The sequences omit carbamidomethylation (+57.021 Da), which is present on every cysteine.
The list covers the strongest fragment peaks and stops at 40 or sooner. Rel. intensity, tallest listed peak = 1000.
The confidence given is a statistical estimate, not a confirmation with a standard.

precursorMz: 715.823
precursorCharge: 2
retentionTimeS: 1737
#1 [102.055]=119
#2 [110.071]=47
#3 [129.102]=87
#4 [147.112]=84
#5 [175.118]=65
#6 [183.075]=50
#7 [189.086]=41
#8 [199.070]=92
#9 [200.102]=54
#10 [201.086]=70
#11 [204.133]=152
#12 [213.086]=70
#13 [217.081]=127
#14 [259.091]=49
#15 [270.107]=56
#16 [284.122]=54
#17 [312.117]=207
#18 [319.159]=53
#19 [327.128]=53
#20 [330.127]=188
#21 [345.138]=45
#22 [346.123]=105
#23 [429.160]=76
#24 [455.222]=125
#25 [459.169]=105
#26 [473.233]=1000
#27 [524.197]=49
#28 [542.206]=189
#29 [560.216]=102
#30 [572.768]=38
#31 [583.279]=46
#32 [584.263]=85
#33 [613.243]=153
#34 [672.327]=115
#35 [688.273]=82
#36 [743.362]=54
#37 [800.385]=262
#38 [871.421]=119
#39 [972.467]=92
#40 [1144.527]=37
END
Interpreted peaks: 147.112 is y1 | 204.133 is y2 | 319.159 is y3 | 473.233 is y5 | 672.327 is y7 | 743.362 is y8 | 800.385 is y9 | 871.421 is y10 | 972.467 is y11 | 201.086 is b2 | 330.127 is b3 | 459.169 is b4 | 560.216 is b5 | 688.273 is b7 | 129.102 is y1-H2O | 455.222 is y5-H2O | 583.279 is y6-H2O | 584.263 is y6-NH3 | 183.075 is b2-H2O | 312.117 is b3-H2O | 542.206 is b5-H2O | 613.243 is b6-H2O | 189.086 is internal SE-CO | 199.070 is internal SE-H2O | 200.102 is internal AQ | 217.081 is internal SE | 259.091 is internal EE | 270.107 is internal PGD | 327.128 is internal PGDG | 346.123 is internal SEE | 102.055 is imm E
Peptide call: [Acetyl]-ASEETAGAAQPGDGK
P(correct): 99%
Modifications: acetylation on the N-terminus | Chemical formula: C57H91N17O26 | Theoretical neutral mass: 1429.6321 Da | Explained intensity: 90% | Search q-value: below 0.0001 | Protein match: Neurobeachin (LRBA, A0A671U652) | Protein's organism: Sparus aurata | Neutral mass: 1429.631 Da | Order not shown by the fragments: A1-S2, A9-Q10, P11-G12

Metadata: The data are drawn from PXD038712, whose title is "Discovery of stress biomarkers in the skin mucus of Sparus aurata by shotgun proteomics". Organism: Sparus aurata. The sample: material: skin mucus; treatment: hypoxia. Digestion enzyme: trypsin. The experiment used Q Exactive as its mass spectrometer.